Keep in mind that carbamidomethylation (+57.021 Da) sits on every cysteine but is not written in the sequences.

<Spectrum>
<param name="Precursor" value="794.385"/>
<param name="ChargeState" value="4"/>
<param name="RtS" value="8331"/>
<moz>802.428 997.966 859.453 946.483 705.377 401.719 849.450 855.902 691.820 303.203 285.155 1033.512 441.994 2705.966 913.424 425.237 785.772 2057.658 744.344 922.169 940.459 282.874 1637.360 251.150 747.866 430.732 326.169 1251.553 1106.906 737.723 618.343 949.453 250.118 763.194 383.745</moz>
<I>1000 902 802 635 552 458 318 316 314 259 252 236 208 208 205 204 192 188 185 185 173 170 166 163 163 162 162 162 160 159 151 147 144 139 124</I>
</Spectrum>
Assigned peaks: y8 at 802.428, b19^2 at 997.966, y9 at 859.453, y10 at 946.483, y7 at 705.377, y8^2 at 401.719, y3 at 303.203, b3 at 285.155, y11 at 1033.512, b18^2 at 940.459, internal HL at 251.150, b13^2 at 747.866, y6 at 618.343
Sequences that fit:
1) VANYCSGHLLEHILSGGADFSSGPSSVEGVK (0.90)
Molecular formula: C137H212N38O47S | Cleavages seen: 11 of 30 | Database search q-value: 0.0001 | Species: Sparus aurata | Precursor neutral mass: 3173.511 Da | Stretches of unproven order: V1-N3, Y4-I13, L14-A18, S26-E28, G29-K31

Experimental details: Species: Sparus aurata. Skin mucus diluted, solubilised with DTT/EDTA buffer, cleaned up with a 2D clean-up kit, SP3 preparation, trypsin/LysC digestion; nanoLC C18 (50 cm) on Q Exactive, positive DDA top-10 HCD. Recorded for this sample: material: skin mucus; treatment: hypoxia. Digestion was done with trypsin. MS used: Q Exactive.